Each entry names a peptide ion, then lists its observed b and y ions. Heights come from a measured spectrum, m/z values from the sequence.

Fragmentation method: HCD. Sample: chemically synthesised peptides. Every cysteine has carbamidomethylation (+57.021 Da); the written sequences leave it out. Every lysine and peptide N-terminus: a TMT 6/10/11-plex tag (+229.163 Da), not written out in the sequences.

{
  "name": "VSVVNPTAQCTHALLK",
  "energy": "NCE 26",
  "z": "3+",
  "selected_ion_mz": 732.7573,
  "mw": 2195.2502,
  "mz": [329.239, 376.276, 405.774, 416.271, 456.297, 489.360, 515.339, 536.313, 600.342, 602.444, 614.407, 635.861, 673.481, 728.450, 734.911, 762.396, 791.932, 797.914, 810.540, 841.466, 854.456, 910.998, 926.551, 934.517, 997.588, 1071.618, 1125.646, 1199.677, 1386.725],
  "intensity": [150, 599, 320, 40, 130, 460, 70, 130, 110, 579, 140, 120, 559, 440, 280, 639, 210, 999, 300, 90, 509, 260, 110, 250, 160, 130, 110, 70, 120],
  "assignment": ["b1", "y1", "y5^2", "b2", "y6^2", "y2", "b3", "y7^2", "y8^2", "y3", "b4", "y9^2", "y4", "b5", "y11^2", "b12^2", "y12^2", "b13^2", "y5", "y13^2", "b14^2", "b15^2", "b7", "y15^2", "b8", "y7", "b9", "y8", "b11"]
}

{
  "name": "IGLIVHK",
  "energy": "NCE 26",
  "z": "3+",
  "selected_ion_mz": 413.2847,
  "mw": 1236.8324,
  "mz": [257.171, 306.705, 343.254, 363.247, 376.276, 400.276, 431.789, 448.300, 513.335, 612.403, 626.444, 725.512],
  "intensity": [819, 200, 20, 30, 500, 70, 70, 20, 999, 150, 769, 400],
  "assignment": ["y2^2", "y3^2", "b1", "y4^2", "y1", "b2", "b6^2", "y6^2", "y2", "y3", "b4", "b5"]
}

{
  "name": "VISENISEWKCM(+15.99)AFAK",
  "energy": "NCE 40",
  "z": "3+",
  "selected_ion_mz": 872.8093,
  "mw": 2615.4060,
  "mz": [329.239, 376.276, 442.323, 447.313, 529.355, 594.381, 658.397, 665.418, 772.440, 812.454, 822.972, 885.524, 902.987, 972.556, 980.015, 1085.557, 1101.599, 1287.678],
  "intensity": [999, 699, 390, 310, 190, 250, 300, 250, 529, 50, 150, 230, 80, 160, 50, 20, 220, 100],
  "assignment": ["b1", "y1", "b2", "y2", "b3", "y3", "b4", "y4", "b5", "y5", "b10^2", "b6", "b11^2", "b7", "y12^2", "b14^2", "b8", "b9"]
}